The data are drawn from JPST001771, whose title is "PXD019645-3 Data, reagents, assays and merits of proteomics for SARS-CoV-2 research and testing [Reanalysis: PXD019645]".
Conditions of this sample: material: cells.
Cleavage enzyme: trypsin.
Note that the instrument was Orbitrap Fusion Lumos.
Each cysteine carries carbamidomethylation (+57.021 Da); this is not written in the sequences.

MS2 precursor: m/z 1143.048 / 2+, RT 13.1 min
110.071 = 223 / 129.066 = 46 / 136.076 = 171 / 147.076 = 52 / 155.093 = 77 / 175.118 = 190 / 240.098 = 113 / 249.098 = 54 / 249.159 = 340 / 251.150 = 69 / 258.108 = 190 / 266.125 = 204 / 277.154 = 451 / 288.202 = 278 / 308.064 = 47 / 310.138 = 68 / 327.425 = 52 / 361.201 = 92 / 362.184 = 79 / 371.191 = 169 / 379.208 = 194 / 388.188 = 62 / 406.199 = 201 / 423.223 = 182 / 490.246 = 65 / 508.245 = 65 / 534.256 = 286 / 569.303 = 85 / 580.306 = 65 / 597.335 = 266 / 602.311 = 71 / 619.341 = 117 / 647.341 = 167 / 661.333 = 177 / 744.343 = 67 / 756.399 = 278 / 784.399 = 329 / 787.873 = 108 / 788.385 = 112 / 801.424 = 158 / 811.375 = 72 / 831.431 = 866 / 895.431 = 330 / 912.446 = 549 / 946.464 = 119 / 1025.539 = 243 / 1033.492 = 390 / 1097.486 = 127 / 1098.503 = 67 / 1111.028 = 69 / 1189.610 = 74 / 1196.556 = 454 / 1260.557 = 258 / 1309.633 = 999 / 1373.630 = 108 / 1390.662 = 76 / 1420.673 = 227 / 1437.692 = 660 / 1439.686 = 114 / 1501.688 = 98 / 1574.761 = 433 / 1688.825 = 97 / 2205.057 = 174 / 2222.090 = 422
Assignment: YLEQLHQLYSDSFPM(ox)ELR
ID confidence: 99%
Calculated mass: 2284.0834 Da; Explained intensity: 74%; Bonds covered: 12 of 17; Neutral mass: 2284.081 Da; Stretches of unproven order: Y1-L2, S10-D11, S12-F13, P14-E16
Fragment matches: 175.12 y(1), 288.20 y(2), 661.33 y(5), 895.43 y(7), 1097.49 y(9), 1260.56 y(10), 1373.63 y(11), 1501.69 y(12), 277.15 b(2), 406.20 b(3), 534.26 b(4), 647.34 b(5), 784.40 b(6), 912.45 b(7), 1025.54 b(8), 1390.66 b(11), 597.34 y(5)-CH4SO, 831.43 y(7)-CH4SO, 946.46 y(8)-CH4SO, 1033.49 y(9)-CH4SO, 1196.56 y(10)-CH4SO, 1309.63 y(11)-CH4SO, 1437.69 y(12)-CH4SO, 1574.76 y(13)-CH4SO, 811.38 y(13)-NH3++, 388.19 b(3)-H2O, 249.16 a(2), 619.34 a(5), 756.40 a(6), 371.19 int. LEQ, 379.21 int. QLH, 110.07 imm H, 136.08 imm Y